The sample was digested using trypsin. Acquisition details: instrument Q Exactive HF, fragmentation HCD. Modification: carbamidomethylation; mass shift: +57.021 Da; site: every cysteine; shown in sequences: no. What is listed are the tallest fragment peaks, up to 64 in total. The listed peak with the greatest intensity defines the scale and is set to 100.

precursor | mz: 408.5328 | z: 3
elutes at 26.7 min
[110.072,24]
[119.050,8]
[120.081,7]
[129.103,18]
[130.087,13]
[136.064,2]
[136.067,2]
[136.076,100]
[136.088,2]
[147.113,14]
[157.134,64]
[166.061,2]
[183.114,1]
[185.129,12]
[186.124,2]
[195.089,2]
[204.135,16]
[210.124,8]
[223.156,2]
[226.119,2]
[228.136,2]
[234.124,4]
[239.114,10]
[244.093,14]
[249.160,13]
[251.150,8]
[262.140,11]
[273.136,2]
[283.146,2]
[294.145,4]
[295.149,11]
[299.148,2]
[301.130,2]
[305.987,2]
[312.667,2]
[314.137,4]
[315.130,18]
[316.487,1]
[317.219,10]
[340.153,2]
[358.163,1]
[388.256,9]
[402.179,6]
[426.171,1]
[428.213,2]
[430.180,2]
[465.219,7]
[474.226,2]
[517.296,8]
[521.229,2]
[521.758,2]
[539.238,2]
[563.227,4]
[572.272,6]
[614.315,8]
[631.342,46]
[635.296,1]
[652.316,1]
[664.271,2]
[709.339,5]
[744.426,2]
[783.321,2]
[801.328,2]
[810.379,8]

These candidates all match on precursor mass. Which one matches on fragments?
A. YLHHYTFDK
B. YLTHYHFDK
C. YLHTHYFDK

(C)
Matching b and y ions: 5 for A, 5 for B and 8 for C.

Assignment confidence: very strong, 99%
Identified fragments: y1 (147.11), y2 (262.14), y4 (572.27), y5 (709.34), y6 (810.38), y7++ (474.23), y7+++ (316.49), b5 (652.32), b8++ (539.24), y1-H2O (129.10), y1-NH3 (130.09), y7-H2O++ (465.22), y8-H2O++ (521.76), a2 (249.16), internal THY (402.18), internal HYFD (563.23), Imm-H (110.07), Imm-F (120.08), Imm-Y (136.08)
Looks chimeric with: ALNEALGK [z=2] - b2 (185.13), y2 (204.14), y3 (317.22), y4 (388.26), b4 (428.21), y5 (517.30), y6 (631.34), y7 (744.43)